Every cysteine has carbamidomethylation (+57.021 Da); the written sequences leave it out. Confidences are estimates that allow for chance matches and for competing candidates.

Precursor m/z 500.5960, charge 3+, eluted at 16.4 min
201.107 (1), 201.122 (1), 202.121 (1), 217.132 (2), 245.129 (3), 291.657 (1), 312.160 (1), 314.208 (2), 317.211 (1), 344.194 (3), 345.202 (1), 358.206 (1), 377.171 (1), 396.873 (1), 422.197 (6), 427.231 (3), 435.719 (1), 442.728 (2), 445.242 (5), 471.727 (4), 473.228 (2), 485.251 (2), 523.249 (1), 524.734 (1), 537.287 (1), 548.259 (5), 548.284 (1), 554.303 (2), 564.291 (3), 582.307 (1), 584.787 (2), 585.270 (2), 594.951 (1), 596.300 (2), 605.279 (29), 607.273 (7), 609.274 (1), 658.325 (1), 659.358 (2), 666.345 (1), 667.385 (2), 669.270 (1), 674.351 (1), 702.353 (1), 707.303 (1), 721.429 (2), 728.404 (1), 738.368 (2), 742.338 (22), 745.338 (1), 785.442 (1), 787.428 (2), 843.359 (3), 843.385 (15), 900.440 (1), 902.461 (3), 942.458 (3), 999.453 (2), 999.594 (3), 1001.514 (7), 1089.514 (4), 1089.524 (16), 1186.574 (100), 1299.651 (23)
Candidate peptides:
* TVIPFVTHGGGGMAR	99%
Mods: none
Molecular formula: C66H106N20O18S
Theoretical neutral mass: 1498.7715 Da
Protein: Flavodoxin-like domain-containing protein (Amuc_1804, B2UN11)
Position in protein: 120-134
Peak assignments: b2 201.122 | internal-PF-28 217.132 | internal-PF 245.129 | b3 314.208 | internal-PFV 344.194 | y9^2 422.197 | internal-PFVT 445.242 | y10^2 471.727 | internal-FVTH 485.251 | y6 548.259 | y12-18^2 584.787 | y12-17^2 585.270 | y7 605.279 | y8 742.338 | y9 843.385 | y10 942.458 | y11 1089.524 | y12 1186.574 | y13 1299.651

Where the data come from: Origin (species): Akkermansia muciniphila ATCC BAA-835. Sample details: strain: ATCC BAA-835; treatment: monoculture; medium: BHI base medium; material: cell pellet; time: 24 h. Digested with trypsin. Mass spectrometer: timsTOF Pro.